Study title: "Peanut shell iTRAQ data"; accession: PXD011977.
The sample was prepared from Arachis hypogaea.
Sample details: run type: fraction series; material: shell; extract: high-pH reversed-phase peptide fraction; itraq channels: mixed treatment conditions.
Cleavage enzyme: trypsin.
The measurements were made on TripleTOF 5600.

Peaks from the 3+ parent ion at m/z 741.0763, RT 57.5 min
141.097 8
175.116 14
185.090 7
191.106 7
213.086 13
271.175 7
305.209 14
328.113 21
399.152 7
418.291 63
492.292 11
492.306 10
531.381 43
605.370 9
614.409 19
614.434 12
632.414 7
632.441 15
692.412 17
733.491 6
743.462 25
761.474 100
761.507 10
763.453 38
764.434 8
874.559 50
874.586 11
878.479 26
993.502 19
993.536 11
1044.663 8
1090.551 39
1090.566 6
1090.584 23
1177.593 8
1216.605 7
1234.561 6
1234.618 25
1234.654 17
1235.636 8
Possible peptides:
#1 (itraq8)-LITELIGSPDDASLGFLR: near certain
Modified residues: an iTRAQ 8-plex tag on the N-terminus
Formula: C93[13C]7H165N24[15N]O31
Calculated monoisotopic mass: 2220.2309 Da
Precursor mass error: -10.7 ppm
Backbone bonds with an ion: 15 of 17
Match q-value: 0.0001
Observed mass: 2220.207 Da
Residues whose order the peaks leave open: G15-L17
Ions assigned:
141.097 8 ?
175.116 14 y(1)
185.090 7 ?
191.106 7 ?
213.086 13 int(PD)
271.175 7 y(2)-NH3
305.209 14 ?
328.113 21 int(PDD)
399.152 7 int(PDDA)
418.291 63 b(1)
492.292 11 y(4)
492.306 10 ?
531.381 43 b(2)
605.370 9 y(5)
614.409 19 b(3)-H2O
614.434 12 ?
632.414 7 ?
632.441 15 b(3)
692.412 17 y(6)
733.491 6 ?
743.462 25 b(4)-H2O
761.474 100 b(4)
761.507 10 ?
763.453 38 y(7)
764.434 8 ?
874.559 50 b(5)
874.586 11 ?
878.479 26 y(8)
993.502 19 y(9)
993.536 11 ?
1044.663 8 b(7)
1090.551 39 y(10)
1090.566 6 ?
1090.584 23 ?
1177.593 8 y(11)
1216.605 7 y(12)-H2O
1234.561 6 ?
1234.618 25 y(12)
1234.654 17 ?
1235.636 8 ?